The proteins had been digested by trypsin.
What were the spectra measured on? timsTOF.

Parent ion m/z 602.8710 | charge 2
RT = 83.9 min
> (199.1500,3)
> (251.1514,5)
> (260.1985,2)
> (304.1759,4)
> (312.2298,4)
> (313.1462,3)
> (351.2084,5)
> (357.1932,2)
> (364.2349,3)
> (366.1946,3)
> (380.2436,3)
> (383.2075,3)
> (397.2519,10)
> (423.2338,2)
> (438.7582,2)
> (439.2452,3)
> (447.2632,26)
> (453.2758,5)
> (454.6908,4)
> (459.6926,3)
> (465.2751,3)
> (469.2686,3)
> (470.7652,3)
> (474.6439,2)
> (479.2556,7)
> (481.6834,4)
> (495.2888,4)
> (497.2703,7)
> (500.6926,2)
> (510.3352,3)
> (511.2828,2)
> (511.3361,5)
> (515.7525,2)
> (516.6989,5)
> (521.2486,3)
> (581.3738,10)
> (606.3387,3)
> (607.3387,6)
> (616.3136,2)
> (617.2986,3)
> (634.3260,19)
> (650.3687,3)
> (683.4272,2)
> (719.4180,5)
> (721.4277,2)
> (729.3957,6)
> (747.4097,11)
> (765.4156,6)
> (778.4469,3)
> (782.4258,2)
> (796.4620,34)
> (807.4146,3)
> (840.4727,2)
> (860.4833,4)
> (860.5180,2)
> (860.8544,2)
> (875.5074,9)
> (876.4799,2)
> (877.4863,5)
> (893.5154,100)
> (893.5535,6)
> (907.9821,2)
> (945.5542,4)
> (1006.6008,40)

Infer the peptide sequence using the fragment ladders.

The precursor ion (m/z 602.8710, charge 2+) has a neutral mass of 1203.727 Da.

y ions in order from the C-terminus, measured from water plus a proton (19.018):
y2 260.1985: +241.1807 = maybe K + L/I; order not shown
y3 397.2519: +137.0534 = H
y4 510.3352: +113.0833 = L/I
y5 581.3738: +71.0386 = A
y7 796.4620: +215.0882 = maybe N + T, or Q + S; order not shown
y8 893.5154: +97.0534 = P
y9 1006.6008: +113.0854 = L/I
Between the last y ion and the whole peptide (MH+): 198.13 = possibly V + V

For the b series, read from the N-terminus and start from a proton (1.007):
b(n) 312.2298: +311.2225 = an open gap
b(n) 945.5542: +633.3244 = an open gap
Last b ion to MH+ minus water: 241.17 = maybe K + L/I; order not shown

That gives <gap 198.13>LP<gap 215.0882>ALH<gap 241.1807>; these steps do not settle the rest. Read L as L or I.

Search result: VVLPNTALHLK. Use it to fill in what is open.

- VV: calculated 198.137, observed 198.13
- NT: calculated 215.091, observed 215.0882
- LK: calculated 241.179, observed 241.1807
The whole peptide comes to 1203.734 Da, against 1203.727 measured.

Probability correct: 0.99
Interpreted peaks: 251.1514 [internal-LH]; 260.1985 [y(2)]; 312.2298 [b(3)]; 364.2349 [internal-LHL]; 397.2519 [y(3)]; 423.2338 [internal-TALH]; 438.7582 [y(8)-NH3(2+)]; 447.2632 [y(8)(2+)]; 495.2888 [y(9)-NH3(2+)]; 497.2703 [internal-PNTAL]; 510.3352 [y(4)]; 581.3738 [y(5)]; 607.3387 [b(6)-NH3]; 634.3260 [internal-PNTALH]; 778.4469 [y(7)-H2O]; 796.4620 [y(7)]; 875.5074 [y(8)-H2O]; 876.4799 [y(8)-NH3]; 893.5154 [y(8)]; 945.5542 [b(9)]; 1006.6008 [y(9)]